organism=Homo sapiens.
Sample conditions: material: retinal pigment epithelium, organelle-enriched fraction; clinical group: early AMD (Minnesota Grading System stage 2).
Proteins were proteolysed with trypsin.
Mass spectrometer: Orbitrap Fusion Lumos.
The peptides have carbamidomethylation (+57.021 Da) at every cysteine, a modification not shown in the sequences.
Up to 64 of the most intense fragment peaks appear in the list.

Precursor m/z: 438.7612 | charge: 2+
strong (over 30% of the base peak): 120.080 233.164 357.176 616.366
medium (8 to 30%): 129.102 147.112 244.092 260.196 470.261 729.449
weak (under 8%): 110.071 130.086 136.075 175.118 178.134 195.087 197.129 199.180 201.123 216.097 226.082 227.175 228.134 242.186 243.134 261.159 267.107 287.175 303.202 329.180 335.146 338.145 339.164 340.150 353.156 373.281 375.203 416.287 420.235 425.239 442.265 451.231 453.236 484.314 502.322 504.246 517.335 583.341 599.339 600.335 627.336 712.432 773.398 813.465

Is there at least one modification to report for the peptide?
No, none to report.

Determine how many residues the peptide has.
7 amino acid residues.

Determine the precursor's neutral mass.
Multiplying (m/z − 1.00728) by 2 gives a neutral mass of 875.508 Da.

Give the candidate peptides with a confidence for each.
FLNELIK
Confidence: 0.95
Next best: FLNELLK - 0.05
Mass alone cannot separate the I and L versions.

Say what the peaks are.
120.080 = Imm-F, 129.102 = y(1)-H2O, 130.086 = y(1)-NH3, 147.112 = y(1), 199.180 = internal-LI-CO, 216.097 = internal-NE-CO, 226.082 = internal-NE-H2O, 227.175 = internal-LI, 228.134 = internal-LN, 233.164 = a(2), 242.186 = y(2)-H2O, 243.134 = internal-EL, 244.092 = internal-NE, 260.196 = y(2), 261.159 = b(2), 339.164 = internal-LNE-H2O, 357.176 = internal-LNE, 373.281 = y(3), 375.203 = b(3), 470.261 = internal-LNEL, 484.314 = y(4)-H2O, 502.322 = y(4), 504.246 = b(4), 599.339 = y(5)-NH3, 616.366 = y(5), 729.449 = y(6)

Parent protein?
ADP-ribosylation factor-binding protein GGA1 (GGA1, Q9UJY5), residues 90 to 96; the same sequence is also encoded elsewhere (other genes: 3).

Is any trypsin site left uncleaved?
No, none.